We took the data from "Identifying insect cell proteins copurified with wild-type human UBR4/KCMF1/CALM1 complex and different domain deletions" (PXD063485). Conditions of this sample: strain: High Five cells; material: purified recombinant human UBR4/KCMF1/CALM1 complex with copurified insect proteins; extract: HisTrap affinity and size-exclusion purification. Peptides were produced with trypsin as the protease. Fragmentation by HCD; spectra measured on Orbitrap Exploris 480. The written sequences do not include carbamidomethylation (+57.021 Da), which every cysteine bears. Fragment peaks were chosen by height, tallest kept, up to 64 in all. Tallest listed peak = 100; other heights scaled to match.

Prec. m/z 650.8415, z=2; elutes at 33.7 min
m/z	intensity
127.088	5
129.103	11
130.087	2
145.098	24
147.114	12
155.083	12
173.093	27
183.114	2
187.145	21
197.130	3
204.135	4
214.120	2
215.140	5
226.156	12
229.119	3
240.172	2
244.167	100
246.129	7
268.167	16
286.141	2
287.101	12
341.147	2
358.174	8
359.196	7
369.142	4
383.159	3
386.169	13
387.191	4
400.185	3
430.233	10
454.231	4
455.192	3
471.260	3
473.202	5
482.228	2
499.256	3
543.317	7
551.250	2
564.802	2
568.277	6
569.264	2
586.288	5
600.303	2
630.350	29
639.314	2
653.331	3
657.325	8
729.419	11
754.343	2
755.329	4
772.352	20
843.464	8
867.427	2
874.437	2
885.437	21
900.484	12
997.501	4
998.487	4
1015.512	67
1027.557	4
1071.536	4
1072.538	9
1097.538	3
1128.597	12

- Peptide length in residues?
  13 residues in total.

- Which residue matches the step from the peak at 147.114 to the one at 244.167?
  The observed gap, 97.053, agrees with the residue mass of proline (P), 97.053.

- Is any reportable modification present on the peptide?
  Yes, report deamidation on N4.

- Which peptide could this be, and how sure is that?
  ATLN[+0.9840]GNVSLADPK
Reliability: 0.99

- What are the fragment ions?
  129.10 [y1-H2O] | 130.09 [y1-NH3] | 145.10 [a2] | 147.11 [y1] | 155.08 [b2-H2O] | 173.09 [b2] | 187.15 [internal TL-CO] | 197.13 [internal TL-H2O] | 214.12 [internal NV] | 215.14 [internal TL] | 226.16 [y2-H2O] | 229.12 [internal LN[+0.9840]] | 244.17 [y2] | 268.17 [b3-H2O] | 286.14 [internal LN[+0.9840]G] | 287.10 [internal N[+0.9840]GN] | 358.17 [internal GNVS] | 359.20 [y3] | 386.17 [internal N[+0.9840]GNV] | 387.19 [internal TLN[+0.9840]G] | 400.19 [internal LN[+0.9840]GN] | 430.23 [y4] | 499.26 [y10-H2O++] | 543.32 [y5] | 564.80 [y11++] | 630.35 [y6] | 653.33 [b7-H2O] | 729.42 [y7] | 843.46 [y8] | 900.48 [y9] | 997.50 [y10-H2O] | 998.49 [y10-NH3] | 1015.51 [y10] | 1128.60 [y11]